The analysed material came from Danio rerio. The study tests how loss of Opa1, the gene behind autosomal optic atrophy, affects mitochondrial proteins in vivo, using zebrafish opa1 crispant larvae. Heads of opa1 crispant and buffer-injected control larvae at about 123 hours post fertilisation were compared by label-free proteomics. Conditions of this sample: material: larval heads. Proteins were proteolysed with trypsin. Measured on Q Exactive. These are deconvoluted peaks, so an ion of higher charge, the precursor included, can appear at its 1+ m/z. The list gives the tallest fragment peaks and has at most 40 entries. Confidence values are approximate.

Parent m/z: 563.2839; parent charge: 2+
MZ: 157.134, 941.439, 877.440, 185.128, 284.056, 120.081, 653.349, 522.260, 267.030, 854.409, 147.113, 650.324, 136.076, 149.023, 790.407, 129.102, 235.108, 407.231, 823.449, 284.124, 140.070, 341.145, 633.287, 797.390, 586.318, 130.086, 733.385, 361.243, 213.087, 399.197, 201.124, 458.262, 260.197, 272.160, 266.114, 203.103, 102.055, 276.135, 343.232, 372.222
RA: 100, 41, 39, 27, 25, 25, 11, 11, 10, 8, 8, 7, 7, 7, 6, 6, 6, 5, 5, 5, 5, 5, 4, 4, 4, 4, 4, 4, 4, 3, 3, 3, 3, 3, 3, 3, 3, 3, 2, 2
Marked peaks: 120.081 [immonium F], 129.102 [y1-18], 130.086 [y1-17], 147.113 [y1], 157.134 [a2], 185.128 [b2], 201.124 [internal IS], 260.197 [y2], 272.160 [b3], 276.135 [internal FQ], 343.232 [y3-64], 399.197 [y6^2], 407.231 [y3], 458.262 [y4-64], 522.260 [y4], 586.318 [y5-64], 633.287 [y5-17], 650.324 [y5], 733.385 [y6-64], 790.407 [y7-64], 797.390 [y6], 854.409 [y7], 877.440 [y8-64], 941.439 [y8]
Proposed peptide: AISGFQDM[Oxidation]LK (firm)
Molecular formula: C49H80N12O16S
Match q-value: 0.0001
Observed mass: 1124.553 Da
Stretches of unproven order: A1-I2